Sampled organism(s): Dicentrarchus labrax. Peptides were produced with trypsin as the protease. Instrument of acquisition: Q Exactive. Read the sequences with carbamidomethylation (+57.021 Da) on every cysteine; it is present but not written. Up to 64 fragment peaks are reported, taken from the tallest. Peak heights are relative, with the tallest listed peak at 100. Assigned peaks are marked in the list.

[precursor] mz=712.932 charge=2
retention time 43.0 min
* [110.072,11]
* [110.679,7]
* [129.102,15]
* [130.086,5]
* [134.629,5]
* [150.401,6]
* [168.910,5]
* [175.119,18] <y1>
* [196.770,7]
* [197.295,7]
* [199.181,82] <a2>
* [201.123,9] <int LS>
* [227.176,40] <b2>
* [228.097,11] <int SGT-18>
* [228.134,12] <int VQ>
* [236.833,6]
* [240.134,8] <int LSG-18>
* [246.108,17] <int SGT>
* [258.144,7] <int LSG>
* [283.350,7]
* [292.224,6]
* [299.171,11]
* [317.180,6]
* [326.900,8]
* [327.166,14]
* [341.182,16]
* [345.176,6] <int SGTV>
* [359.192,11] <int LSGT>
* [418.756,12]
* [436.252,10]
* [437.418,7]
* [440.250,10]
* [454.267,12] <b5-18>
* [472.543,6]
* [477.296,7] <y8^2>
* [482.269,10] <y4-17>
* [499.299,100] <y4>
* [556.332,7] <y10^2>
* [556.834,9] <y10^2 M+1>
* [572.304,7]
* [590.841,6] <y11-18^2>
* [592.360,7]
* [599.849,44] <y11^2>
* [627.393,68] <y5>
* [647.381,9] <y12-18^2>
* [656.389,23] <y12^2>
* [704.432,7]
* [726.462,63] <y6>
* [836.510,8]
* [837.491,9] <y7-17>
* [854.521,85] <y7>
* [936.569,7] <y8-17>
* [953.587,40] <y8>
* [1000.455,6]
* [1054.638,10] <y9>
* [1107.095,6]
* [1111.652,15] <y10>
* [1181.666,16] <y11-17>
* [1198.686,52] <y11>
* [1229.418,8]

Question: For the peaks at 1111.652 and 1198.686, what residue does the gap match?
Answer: The two peaks differ by 87.034; this matches serine (S), residue mass 87.032.

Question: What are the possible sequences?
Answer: ILSGTVQVKPNIR
Posterior probability: 99%